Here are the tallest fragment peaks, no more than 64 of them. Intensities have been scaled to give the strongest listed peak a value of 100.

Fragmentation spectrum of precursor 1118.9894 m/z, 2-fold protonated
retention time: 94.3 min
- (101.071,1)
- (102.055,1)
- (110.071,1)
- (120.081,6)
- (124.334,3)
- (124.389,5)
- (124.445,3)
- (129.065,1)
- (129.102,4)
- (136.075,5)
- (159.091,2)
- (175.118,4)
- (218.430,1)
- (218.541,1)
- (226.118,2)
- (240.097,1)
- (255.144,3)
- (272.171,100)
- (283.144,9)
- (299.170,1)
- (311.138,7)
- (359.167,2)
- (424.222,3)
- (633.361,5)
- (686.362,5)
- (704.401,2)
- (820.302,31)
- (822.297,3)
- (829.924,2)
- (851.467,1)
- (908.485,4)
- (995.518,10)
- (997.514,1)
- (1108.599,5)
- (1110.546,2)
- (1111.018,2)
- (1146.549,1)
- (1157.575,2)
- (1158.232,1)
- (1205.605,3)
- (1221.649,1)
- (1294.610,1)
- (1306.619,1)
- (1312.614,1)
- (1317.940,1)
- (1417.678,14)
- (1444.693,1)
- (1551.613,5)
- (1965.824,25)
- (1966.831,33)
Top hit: SRDWC[Carbamidomethyl]DPSSPFTDLWDPR, probability 90%
Modifications: carbamidomethylation on C5
Elemental formula: C98H137N27O32S
Precursor error: -0.1 ppm
Cleavages seen: 6 of 17
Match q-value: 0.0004
Precursor neutral mass: 2235.964 Da
Residues the ladder does not order: S1-D3, W4-D6, P7-S9, P10-D13, L14-D16
Peak annotations:
  175.118 y1
  272.171 y2
  686.362 y5
  1146.549 y9
  1417.678 y12
  359.167 b3
  820.302 b6
  1551.613 b13
  255.144 y2-NH3
  120.081 imm(F)
  159.091 imm(W)

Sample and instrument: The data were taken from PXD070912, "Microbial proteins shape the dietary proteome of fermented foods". Experimental condition: material: tempeh; extract: SDS lysate, S-Trap tryptic peptides. Cleaved with trypsin. Instrument and fragmentation method: Orbitrap Exploris 480, HCD.